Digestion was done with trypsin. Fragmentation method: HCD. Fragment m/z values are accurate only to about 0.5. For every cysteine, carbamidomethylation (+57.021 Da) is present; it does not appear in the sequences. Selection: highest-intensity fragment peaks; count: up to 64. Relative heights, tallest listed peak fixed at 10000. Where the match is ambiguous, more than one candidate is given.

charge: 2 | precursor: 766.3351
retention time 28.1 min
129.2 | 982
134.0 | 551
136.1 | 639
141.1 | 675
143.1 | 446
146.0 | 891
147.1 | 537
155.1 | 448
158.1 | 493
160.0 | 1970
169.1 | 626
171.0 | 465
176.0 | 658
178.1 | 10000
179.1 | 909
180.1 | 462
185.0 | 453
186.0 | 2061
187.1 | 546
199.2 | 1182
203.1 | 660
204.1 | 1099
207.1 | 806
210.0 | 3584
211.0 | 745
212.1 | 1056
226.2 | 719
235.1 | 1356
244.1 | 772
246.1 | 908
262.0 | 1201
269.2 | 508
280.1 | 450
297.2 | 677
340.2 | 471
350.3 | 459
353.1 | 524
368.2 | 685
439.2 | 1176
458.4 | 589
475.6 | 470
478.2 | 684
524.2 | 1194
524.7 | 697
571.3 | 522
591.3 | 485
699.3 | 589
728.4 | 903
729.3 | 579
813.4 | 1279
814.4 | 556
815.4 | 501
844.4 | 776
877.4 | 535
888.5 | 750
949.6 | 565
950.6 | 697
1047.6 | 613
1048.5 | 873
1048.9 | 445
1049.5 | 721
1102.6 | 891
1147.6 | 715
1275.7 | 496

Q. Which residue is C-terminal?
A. Lysine (K).

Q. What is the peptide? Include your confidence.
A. ANAGAVCCHLSEDK (secure)

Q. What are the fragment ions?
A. 129.2 y1-H2O+, 158.1 a2+, 169.1 b2-NH3+, 186.0 b2+, 244.1 y2-H2O+, 262.0 y2+, 297.2 b4-NH3+, 368.2 b5-NH3+, 478.2 y4+, 524.7 y8++, 591.3 y5+, 728.4 y6+, 888.5 y7+, 1048.5 y8+, 1147.6 y9+, 1275.7 y11+

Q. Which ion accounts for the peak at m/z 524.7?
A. Identity of m/z 524.7: y8++ - the last 8 residues (CCHLSEDK), charge 2+.

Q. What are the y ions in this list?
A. y2, y4, y5, y6, y7, y8, y9 and y11.

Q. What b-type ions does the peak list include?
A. b2.

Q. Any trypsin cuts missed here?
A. No site was missed.